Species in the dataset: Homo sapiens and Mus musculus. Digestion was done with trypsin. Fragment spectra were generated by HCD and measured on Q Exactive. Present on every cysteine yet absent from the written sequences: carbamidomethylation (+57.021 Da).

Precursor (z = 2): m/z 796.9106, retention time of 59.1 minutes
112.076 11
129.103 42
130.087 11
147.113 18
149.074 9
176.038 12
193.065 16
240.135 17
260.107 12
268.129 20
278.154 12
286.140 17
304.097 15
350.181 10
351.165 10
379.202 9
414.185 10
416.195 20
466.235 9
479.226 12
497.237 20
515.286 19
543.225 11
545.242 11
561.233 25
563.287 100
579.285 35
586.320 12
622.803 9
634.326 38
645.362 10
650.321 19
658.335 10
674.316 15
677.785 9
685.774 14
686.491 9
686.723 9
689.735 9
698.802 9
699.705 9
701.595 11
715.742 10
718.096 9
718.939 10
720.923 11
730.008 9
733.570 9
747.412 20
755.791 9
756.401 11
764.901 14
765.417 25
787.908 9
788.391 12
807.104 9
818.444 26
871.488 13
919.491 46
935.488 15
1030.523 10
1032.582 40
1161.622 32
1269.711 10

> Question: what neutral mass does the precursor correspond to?
1591.807 Da; that is (m/z − 1.00728) times 2.

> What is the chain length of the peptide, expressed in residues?
14 residues long.

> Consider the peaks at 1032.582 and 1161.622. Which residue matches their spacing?
The gap amounts to 129.040; the matching residue is glutamate (E) at residue mass 129.043.

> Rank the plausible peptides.
(+27.99)-M(+15.99)QKEITALAPSTMK
How sure: fairly confident

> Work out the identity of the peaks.
  129.103 y1-H2O
  130.087 y1-NH3
  147.113 y1
  176.038 b1
  268.129 internal-PST-H2O
  278.154 y2
  286.140 internal-PST
  304.097 b2
  379.202 y3
  414.185 b3-H2O
  466.235 y4
  497.237 b4-CH4SO
  543.225 b4-H2O
  561.233 b4
  563.287 y5
  634.326 y6
  645.362 y12++
  658.335 b12++
  674.316 b5
  747.412 y7
  787.908 parent-H2O++
  788.391 parent-NH3++
  818.444 y8
  919.491 y9
  1030.523 b9
  1032.582 y10
  1161.622 y11

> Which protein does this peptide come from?
Actin, cytoplasmic 2 (ACTG1, P63261, Homo sapiens), residues 313 to 326 (other genes whose proteins hold it: 10).

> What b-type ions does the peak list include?
b1, b2, b4, b5, b9 and b12.

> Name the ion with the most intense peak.
The signal at m/z 563.287 is annotated y5: the last 5 residues (PSTMK), charge 1+.

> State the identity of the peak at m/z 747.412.
The signal at m/z 747.412 corresponds to y7, namely the last 7 residues (LAPSTMK), charge 1+.